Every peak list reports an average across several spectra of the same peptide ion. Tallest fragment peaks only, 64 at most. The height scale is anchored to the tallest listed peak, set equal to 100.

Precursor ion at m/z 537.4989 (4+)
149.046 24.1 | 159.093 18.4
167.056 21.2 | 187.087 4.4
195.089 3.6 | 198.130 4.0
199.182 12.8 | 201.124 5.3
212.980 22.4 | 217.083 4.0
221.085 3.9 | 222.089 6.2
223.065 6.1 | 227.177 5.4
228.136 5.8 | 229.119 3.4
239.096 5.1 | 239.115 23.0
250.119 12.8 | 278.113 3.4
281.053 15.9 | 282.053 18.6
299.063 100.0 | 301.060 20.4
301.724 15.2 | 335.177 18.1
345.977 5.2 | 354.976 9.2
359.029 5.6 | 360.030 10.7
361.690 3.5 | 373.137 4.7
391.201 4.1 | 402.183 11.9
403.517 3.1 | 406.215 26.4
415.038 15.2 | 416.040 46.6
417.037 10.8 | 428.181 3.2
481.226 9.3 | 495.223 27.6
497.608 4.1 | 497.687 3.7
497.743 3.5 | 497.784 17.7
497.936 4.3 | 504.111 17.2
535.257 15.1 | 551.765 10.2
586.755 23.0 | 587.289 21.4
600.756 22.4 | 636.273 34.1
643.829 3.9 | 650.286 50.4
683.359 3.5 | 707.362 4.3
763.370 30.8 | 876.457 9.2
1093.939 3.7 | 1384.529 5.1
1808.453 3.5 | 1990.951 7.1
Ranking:
1. THHSRDS[+79.9663]WLALLDEAGMK, 60%
2. THHS[+79.9663]RDSWLALLDEAGMK, 35%
Protein: Ribosomal RNA small subunit methyltransferase B (rsmB, P36929)
Fragment annotation under the best match:
* 159.093 = imm(W)
* 239.115 = b2
* 335.177 = y3
* 373.137 = DEAG internal
* 402.183 = b7-H3PO4^2
* 406.215 = y4
* 495.223 = b8-H3PO4^2
* 535.257 = y5
* 551.765 = b9-H3PO4^2
* 587.289 = b10-H3PO4^2
* 600.756 = b9^2
* 636.273 = b10^2
* 643.829 = b11-H3PO4^2
* 650.286 = y6
* 763.370 = y7
* 876.457 = y8

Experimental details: The sample was obtained from Escherichia coli. The experiment used HCD for fragmentation.